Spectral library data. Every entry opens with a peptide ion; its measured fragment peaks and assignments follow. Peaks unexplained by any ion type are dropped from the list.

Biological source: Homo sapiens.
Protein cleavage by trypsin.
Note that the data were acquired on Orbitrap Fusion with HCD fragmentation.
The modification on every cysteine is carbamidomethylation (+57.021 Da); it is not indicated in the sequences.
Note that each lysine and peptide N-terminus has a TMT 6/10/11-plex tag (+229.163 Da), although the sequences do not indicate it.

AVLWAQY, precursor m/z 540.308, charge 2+
101.071	124	imm Q
136.076	134	imm Y
159.092	308	imm W
182.081	165	y1
200.103	110	int. AQ
230.170	88	intact tag
258.124	20	int. WA
273.212	29	a1
292.129	222	y2-H2O
293.113	223	y2-NH3
301.207	112	b1
310.140	39	y2
364.150	41	y3-NH3
372.281	70	a2
400.275	321	b2
485.365	53	a3
513.360	999	b3
671.445	155	a4
699.440	712	b4
742.479	38	a5
770.477	431	b5
870.539	18	a6
898.536	74	b6
Confidence: secure, 99%

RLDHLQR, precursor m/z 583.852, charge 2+
110.071	97	imm H
112.086	64	imm R-NH3
157.108	37	y1-H2O
175.119	325	y1
230.170	322	intact tag
303.176	37	y2
367.711	36	b4-NH3^2+
386.272	88	b1
496.794	57	b6^2+
536.292	39	y4-NH3
553.321	631	y4
574.846	201	precursor-H2O^2+
575.340	999	precursor-NH3^2+
597.354	116	b3-NH3
614.383	541	b3
668.344	38	y5
781.432	75	y6
864.526	48	b5
964.590	66	a6
992.587	148	b6
Confidence: probable, 95%